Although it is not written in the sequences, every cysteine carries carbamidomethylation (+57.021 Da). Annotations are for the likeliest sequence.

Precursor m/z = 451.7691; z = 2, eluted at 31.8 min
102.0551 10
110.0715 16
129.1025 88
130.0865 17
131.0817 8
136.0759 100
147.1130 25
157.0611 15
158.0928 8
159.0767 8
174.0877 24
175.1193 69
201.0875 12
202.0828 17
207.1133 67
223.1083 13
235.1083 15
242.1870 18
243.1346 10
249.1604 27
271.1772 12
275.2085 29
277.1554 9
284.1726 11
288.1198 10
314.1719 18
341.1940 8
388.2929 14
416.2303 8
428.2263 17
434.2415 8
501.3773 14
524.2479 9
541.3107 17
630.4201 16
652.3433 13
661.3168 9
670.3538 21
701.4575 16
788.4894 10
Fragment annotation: 129.1025 y1-H2O+, 275.2085 y2+, 147.1130 y1+, 174.0877 a2+, 314.1719 int. AEL, 202.0828 b2+, 130.0865 y1-NH3+, 701.4575 y6+, 630.4201 y5+, 501.3773 y4+, 388.2929 y3+, 288.1198 int. SAE, 788.4894 y7+, 102.0551 imm(E)
Match: NSAELLKK
Estimated probability: 35%
Competing matches: NSAEIIKK (30%); NSAELIKK (30%)
Neutral mass: 901.524 Da
Probably mixed in: AYELSGHK, charge 2, m/z 452.73; its peaks: 235.1083 b2+, 284.1726 y2+, 341.1940 y3+, 428.2263 y4+, 541.3107 y5+, 670.3538 y6+

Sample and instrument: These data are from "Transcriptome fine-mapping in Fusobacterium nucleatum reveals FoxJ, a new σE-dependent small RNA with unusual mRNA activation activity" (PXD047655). Sample: Fusobacterium nucleatum subsp. nucleatum ATCC 23726. Proteolysis: trypsin. Spectra were recorded on Orbitrap Fusion using HCD fragmentation.